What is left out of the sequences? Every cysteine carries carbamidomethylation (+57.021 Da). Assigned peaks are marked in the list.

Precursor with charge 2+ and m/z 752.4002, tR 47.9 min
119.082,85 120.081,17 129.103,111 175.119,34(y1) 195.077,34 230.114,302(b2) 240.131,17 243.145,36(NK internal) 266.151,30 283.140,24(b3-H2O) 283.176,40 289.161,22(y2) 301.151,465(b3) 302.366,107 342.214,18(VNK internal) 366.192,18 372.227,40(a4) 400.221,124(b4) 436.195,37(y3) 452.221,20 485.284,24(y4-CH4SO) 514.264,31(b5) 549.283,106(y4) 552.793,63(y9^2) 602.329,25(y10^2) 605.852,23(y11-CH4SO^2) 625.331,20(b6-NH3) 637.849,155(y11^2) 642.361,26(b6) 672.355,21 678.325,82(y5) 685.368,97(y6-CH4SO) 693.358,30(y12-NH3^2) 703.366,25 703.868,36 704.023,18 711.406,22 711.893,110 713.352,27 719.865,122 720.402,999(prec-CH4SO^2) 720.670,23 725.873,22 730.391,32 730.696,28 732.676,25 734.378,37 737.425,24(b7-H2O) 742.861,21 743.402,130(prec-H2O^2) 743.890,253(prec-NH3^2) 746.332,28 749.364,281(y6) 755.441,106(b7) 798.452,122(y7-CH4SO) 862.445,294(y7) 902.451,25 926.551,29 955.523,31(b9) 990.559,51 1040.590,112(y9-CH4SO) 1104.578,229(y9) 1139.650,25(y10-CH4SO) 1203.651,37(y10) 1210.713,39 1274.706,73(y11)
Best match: TQAVNKLAEIM(ox)NR (0.99)
PTMs: oxidation on M11
Elemental formula: C62H110N20O21S
Theoretical neutral mass: 1502.7875 Da
Mass error: -1.1 ppm
Share of listed intensity explained: 79%
Bonds covered: 11 of 12
Neutral mass: 1502.786 Da
Order not shown by the fragments: T1-Q2

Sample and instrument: The sample was obtained from Homo sapiens. Recorded for this sample: material: cultured breast cancer cells. Protease: trypsin. Ions fragmented via HCD.